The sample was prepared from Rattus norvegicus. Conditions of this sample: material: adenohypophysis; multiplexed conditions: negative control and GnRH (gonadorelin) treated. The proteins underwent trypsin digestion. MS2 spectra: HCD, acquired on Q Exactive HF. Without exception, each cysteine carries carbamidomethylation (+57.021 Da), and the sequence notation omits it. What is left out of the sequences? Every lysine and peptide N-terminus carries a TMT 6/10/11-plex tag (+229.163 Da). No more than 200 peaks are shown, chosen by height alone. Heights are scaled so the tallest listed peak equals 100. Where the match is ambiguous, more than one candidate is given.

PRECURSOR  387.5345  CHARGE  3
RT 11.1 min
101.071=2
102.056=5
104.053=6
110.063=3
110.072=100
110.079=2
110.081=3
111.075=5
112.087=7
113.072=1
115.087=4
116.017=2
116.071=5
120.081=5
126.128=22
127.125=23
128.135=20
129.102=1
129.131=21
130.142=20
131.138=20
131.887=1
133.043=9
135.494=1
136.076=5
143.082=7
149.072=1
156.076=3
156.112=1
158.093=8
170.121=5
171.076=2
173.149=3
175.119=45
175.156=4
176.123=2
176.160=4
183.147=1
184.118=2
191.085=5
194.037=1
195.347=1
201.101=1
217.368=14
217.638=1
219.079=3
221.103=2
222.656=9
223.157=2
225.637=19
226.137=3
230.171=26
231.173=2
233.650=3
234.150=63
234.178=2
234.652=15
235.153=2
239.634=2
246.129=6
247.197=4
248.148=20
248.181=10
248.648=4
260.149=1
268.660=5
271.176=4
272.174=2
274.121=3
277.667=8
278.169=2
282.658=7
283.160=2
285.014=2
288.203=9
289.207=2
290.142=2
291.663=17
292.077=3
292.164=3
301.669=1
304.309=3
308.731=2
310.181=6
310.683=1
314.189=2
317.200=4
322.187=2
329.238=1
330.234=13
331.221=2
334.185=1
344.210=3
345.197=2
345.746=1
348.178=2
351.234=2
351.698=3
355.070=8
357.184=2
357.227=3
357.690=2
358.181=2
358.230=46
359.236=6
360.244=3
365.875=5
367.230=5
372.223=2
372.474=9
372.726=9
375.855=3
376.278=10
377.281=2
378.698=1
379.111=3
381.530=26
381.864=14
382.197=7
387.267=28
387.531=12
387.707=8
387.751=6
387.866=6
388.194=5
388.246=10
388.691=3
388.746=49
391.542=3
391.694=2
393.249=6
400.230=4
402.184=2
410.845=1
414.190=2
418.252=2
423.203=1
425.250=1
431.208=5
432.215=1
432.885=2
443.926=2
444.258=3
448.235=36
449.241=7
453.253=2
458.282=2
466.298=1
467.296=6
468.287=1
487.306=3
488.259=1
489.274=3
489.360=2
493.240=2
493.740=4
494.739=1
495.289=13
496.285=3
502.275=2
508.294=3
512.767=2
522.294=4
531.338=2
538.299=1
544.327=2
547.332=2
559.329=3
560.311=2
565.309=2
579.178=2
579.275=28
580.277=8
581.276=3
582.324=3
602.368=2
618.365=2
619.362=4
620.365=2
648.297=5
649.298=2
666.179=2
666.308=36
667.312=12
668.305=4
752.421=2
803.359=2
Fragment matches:
y1 +R: 175.119
y2 +I: 288.203
y3 +C: 448.235
y4 +M: 579.275
y4++: 290.142
y5 +S: 666.308
y6 +H: 803.359
y6++: 402.184
b1 +Q: 358.230
b2 +H: 495.289
b2++: 248.148
b3 +S: 582.324
b3++: 291.663
b4++ +M: 357.184
b6++ +CI: 493.740
y1-NH3: 158.093
y2-NH3: 271.176
y3-NH3: 431.208
y5-H2O: 648.297
b2-NH3++: 239.634
b3-H2O++: 282.658
b4-H2O++: 348.178
a1: 330.234
a2: 467.296
parent-H2O+++: 381.530
parent+++: 387.531
int. SM-CO: 191.085
int. SM: 219.079
int. CI-CO: 246.129
int. CI: 274.121
int. MC: 292.077
int. SMC: 379.111
Imm-Q: 101.071
Imm-M: 104.053
Imm-H: 110.072
Imm-R-NH3: 112.087
Imm-C(cam): 133.043
cleaved tag: 230.171
reporter: 126.128
reporter: 127.125
reporter: 128.135
reporter: 129.131
reporter: 130.142
reporter: 131.138
Imm-H isotope: 111.075
y1 isotope: 176.123
cleaved tag isotope: 231.173
b2++ isotope: 248.648
b3-H2O++ isotope: 283.160
y2 isotope: 289.207
b3++ isotope: 292.164
b1 isotope: 359.236
parent-H2O+++ isotope: 381.864
parent-H2O+++ 2nd isotope: 382.197
parent+++ isotope: 387.866
y3-NH3 isotope: 432.215
y3 isotope: 449.241
y4 isotope: 580.277
y4 2nd isotope: 581.276
y5-H2O isotope: 649.298
y5 isotope: 667.312
ID: QHSMCIR
Match probability: 99%
Mods: only the fixed ones; Calculated mass: 1159.5793 Da; Error: +2.0 ppm; Matched intensity: 57%; Cleavages seen: 6 of 6; Species: Rattus norvegicus; Order not shown by the fragments: none